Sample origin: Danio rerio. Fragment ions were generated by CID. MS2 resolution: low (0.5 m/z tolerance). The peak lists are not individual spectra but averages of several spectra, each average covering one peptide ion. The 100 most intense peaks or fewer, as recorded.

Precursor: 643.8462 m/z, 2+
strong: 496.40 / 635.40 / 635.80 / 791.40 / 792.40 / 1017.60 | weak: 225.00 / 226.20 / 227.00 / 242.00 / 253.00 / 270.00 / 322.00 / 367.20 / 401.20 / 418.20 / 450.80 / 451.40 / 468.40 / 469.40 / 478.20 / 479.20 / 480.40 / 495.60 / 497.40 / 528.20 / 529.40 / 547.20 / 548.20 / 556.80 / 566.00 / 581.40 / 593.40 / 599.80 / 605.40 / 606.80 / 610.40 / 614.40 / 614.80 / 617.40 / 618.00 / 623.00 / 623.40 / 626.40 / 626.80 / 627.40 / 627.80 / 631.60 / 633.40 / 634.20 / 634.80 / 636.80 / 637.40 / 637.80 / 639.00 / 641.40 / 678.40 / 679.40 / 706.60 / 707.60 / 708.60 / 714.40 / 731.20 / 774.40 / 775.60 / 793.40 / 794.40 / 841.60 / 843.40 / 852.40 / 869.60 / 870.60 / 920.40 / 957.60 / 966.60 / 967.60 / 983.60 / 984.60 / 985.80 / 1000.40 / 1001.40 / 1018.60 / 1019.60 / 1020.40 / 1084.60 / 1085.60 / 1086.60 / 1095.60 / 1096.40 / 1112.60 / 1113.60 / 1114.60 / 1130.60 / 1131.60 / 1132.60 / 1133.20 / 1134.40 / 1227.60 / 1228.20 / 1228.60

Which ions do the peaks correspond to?
418.20 y3+, 581.40 y4+, 791.40 y6+, 1017.60 y8+, 1130.60 y9+, 496.40 b4+, 593.40 b5+, 706.60 b6+, 869.60 b7+, 983.60 b8+, 1112.60 b9+, 479.20 b4-NH3+, 966.60 b8-NH3+, 1095.60 b9-NH3+, 468.40 a4+, 841.60 a7+, 634.80 prec-H2O++, 635.80 prec-NH3++, 480.40 b4-NH3+ iso1, 497.40 b4+ iso1, 707.60 b6+ iso1, 792.40 y6+ iso1, 870.60 b7+ iso1, 967.60 b8-NH3+ iso1, 1018.60 y8+ iso1, 1131.60 y9+ iso1

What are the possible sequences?
  RLPEPLYNER - confident, 99%

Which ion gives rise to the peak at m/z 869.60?
You are looking at b7+ at m/z 869.60, which corresponds to the first 7 residues (RLPEPLY), charge 1+.

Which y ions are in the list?
y3, y4, y6, y8 and y9.

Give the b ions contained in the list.
b4, b5, b6, b7, b8 and b9.